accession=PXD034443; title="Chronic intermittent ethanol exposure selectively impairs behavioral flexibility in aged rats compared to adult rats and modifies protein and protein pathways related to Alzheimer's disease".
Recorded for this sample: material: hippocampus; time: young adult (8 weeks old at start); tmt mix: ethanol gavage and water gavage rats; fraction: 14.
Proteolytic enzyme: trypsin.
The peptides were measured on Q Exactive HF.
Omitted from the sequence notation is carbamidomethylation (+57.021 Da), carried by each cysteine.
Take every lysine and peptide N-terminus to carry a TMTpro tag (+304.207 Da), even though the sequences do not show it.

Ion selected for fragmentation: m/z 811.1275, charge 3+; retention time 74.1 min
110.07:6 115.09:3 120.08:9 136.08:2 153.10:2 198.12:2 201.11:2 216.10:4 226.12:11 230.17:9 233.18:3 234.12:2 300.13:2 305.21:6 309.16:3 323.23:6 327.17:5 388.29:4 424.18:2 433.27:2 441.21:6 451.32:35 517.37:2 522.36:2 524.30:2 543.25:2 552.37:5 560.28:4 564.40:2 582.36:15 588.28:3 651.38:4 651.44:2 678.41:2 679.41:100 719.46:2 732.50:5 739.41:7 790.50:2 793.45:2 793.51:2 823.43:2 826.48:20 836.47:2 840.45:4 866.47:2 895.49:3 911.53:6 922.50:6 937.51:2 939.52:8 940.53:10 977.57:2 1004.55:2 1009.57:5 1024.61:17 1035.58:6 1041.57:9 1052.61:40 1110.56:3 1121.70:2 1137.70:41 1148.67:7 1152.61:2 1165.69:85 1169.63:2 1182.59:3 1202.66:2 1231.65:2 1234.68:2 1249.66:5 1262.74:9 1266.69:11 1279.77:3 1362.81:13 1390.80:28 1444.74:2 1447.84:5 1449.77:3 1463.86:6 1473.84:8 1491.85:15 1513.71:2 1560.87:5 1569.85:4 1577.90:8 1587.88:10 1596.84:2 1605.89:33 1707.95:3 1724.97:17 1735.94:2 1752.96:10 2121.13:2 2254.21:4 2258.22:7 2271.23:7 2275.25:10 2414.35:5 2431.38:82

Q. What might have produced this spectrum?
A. YRDTVLLPQTNFPMK
Posterior probability: 0.99

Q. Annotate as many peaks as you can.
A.
120.08: imm. F
136.08: imm. Y
198.12: int. PQ-CO
216.10: int. TN
226.12: int. PQ
305.21: intact tag
309.16: int. PQT-H2O
327.17: int. PQT
441.21: int. PQTN
451.32: y1
582.36: y2
588.28: int. PQTNF
679.41: y3
739.41: b3
823.43: b4-NH3
826.48: y4
840.45: b4
895.49: y13-H2O(2+)
911.53: a5
922.50: b5-NH3
939.52: b5
940.53: y5
1024.61: a6
1035.58: b6-NH3
1041.57: y6
1052.61: b6
1137.70: a7
1148.67: b7-NH3
1152.61: y7-NH3
1165.69: b7
1169.63: y7
1249.66: y8-NH3
1262.74: b8
1266.69: y8
1362.81: a9
1390.80: b9
1463.86: a10
1473.84: b10-H2O
1491.85: b10
1577.90: a11
1587.88: b11-H2O
1605.89: b11
1724.97: a12
1735.94: b12-NH3
1752.96: b12
2431.38: precursor